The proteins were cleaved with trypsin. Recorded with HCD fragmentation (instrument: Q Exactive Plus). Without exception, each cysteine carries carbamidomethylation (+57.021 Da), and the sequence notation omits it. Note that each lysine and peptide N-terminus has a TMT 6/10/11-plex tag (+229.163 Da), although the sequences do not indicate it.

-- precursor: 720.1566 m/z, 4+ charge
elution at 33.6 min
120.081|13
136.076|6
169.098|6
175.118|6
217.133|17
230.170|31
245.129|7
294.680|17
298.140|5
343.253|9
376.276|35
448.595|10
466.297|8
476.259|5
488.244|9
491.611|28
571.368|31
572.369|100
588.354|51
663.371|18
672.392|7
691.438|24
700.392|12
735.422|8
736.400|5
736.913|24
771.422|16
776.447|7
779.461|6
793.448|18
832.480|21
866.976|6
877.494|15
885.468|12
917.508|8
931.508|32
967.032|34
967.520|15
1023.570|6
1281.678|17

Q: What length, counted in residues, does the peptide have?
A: Its length is 18 residues.

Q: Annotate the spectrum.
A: 120.081 [imm. F]; 136.076 [imm. Y]; 217.133 [int(PF-CO)]; 230.170 [cleaved tag]; 245.129 [int(PF)]; 294.680 [y3 2+]; 376.276 [y1]; 448.595 [b7 3+]; 466.297 [b2]; 491.611 [b8 3+]; 588.354 [y3]; 672.392 [b7 2+]; 735.422 [y4]; 736.913 [b8 2+]; 793.448 [b9 2+]; 832.480 [y5]; 866.976 [b10 2+]; 931.508 [b11 2+]; 967.032 [b12 2+]; 1023.570 [b13 2+]

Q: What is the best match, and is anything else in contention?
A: HVLEDYKEIFEALPFPDK (prob. 0.99)

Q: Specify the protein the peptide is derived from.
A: Methyltransferase type 11 domain-containing protein (LOC424014, A0A8V0YKG3), residues 189 to 206.

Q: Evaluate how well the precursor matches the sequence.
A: Calculated m/z: 720.1556; error: +1.4 ppm.

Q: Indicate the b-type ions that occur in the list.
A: b2, b7, b8, b9, b10, b11, b12 and b13.